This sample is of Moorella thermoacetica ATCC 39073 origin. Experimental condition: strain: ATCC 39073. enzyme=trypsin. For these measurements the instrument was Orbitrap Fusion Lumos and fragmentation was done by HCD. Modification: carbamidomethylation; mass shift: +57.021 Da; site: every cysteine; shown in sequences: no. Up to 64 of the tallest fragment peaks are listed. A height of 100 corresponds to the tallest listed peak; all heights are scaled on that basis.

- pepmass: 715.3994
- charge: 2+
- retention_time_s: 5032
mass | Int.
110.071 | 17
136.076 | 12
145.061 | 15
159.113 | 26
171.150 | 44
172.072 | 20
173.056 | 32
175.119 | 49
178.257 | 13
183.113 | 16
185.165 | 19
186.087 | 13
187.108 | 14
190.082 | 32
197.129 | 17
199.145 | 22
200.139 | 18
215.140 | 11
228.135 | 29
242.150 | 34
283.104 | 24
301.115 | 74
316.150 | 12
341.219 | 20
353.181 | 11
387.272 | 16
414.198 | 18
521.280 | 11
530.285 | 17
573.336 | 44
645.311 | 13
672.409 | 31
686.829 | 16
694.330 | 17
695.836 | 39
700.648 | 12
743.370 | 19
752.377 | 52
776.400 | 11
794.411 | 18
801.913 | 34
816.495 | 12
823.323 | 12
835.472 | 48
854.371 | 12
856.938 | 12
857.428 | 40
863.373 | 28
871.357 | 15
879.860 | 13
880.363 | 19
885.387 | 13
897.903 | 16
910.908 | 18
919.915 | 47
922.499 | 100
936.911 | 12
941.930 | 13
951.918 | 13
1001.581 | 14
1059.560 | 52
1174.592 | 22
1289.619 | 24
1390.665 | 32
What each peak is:
- y8, 816.495
- y10, 1001.581
- b2, 187.108
- b3, 316.150
- a2, 159.113
Sequence: SVELNADLSLAGLK
P(correct): 90%
PTMs: none
Chemical formula: C62H108N16O22
Precursor mass error: +1.3 ppm
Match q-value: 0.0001
Order not shown by the fragments: S1-V2, N5-A6, D7-K14
Likely interfering peptide: DGQLQVLTDDHSYVGELVR (3+, m/z 715.36): b2 173.056, y1 175.119, b3 301.115, y3 387.272, b4 414.198, y5 573.336, y6 672.409, y7 835.472, y8 922.499, y9 1059.560, y10 1174.592, y11 1289.619, y12 1390.665